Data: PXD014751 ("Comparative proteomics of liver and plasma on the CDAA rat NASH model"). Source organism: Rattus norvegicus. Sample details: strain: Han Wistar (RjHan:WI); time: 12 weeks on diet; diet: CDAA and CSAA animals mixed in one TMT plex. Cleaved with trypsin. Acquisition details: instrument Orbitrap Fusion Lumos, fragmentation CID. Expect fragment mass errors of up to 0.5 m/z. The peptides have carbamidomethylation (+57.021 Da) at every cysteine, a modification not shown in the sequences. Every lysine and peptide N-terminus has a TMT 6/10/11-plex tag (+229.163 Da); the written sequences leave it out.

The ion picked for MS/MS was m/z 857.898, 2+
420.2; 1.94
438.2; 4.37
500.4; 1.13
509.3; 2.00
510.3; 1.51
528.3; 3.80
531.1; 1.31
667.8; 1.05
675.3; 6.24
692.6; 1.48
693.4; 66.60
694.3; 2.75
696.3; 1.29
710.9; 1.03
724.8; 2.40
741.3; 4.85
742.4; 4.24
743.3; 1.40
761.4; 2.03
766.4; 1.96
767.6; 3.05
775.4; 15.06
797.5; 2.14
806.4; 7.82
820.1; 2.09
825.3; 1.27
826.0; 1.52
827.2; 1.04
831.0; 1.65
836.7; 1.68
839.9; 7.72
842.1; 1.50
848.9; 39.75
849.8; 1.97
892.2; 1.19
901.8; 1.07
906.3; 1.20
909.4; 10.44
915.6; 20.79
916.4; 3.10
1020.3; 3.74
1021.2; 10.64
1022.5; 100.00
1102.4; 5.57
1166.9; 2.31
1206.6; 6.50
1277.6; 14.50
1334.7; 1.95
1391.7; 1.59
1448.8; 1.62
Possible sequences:
* QECDFLPSAGGGTF: 0.99
Molecular formula: C72[13C]4H112N17[15N]O25S
Cleavages seen: 6 of 13
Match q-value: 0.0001
Organism: Rattus norvegicus
Precursor neutral mass: 1713.781 Da
Specificity: one end was not made by the enzyme
Assignments:
1022.5: b6
693.4: y8
848.9: precursor-H2O^2+
1277.6: b9
909.4: b5
806.4: y9
1206.6: b8
675.3: y8-H2O
1102.4: b7-NH3
438.2: y5
694.3: y8 iso1
1334.7: b10
1391.7: b11